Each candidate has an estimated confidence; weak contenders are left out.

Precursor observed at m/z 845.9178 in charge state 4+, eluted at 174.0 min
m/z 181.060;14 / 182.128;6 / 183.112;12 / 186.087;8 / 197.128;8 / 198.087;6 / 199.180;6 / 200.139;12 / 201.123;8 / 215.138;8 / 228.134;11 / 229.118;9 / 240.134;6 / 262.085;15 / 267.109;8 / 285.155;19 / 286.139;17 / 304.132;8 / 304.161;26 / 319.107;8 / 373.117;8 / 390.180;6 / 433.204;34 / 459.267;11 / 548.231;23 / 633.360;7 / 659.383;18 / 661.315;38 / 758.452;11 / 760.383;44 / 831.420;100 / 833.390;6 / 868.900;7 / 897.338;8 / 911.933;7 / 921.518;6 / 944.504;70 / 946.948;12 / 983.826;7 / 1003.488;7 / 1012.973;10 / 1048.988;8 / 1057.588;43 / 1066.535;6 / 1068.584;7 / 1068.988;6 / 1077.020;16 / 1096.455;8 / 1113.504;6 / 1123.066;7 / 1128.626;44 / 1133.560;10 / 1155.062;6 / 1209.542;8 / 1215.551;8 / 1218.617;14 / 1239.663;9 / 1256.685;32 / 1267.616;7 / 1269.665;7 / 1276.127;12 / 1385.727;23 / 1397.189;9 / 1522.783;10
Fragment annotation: 186.087 (AN internal), 201.123 (VE-28 internal), 229.118 (VE internal), 262.085 (NM(+15.99) internal), 267.109 (EH internal), 285.155 (b3), 286.139 (GVE internal), 304.132 (M(+15.99)GV internal), 304.161 (y2), 319.107 (NM(+15.99)G internal), 433.204 (y3), 548.231 (y4), 661.315 (y5), 760.383 (y6), 831.420 (y7), 944.504 (y8), 946.948 (y16-17^2), 983.826 (y26^3), 1012.973 (y17^2), 1057.588 (y9), 1077.020 (y18^2), 1128.626 (y10), 1133.560 (y19^2), 1218.617 (y21^2), 1239.663 (y11-17), 1256.685 (y11), 1267.616 (y22-17^2), 1276.127 (y22^2), 1385.727 (y12), 1397.189 (y24^2), 1522.783 (y13)
ID: VANM(+15.99)GVEIDGLIKDEEEHEQALIAVLDEER
ID confidence: confident
Modified residues: oxidation on M4 | Monoisotopic mass: 3379.6453 Da | Intensity explained: 73% | Bond coverage: 20 of 29 | Observed mass: 3379.642 Da | Residues whose order the peaks leave open: V1-N3, G5-V6, E7-I8, G10-L11, D14-E17, E29-R30

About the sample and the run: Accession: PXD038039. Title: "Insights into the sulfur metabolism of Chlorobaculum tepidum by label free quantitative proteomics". Source species: Chlorobaculum tepidum TLS. Conditions of this sample: material: whole cell lysate; time: 20 hours post incubation. For digestion, trypsin was used. The method of fragmentation was HCD.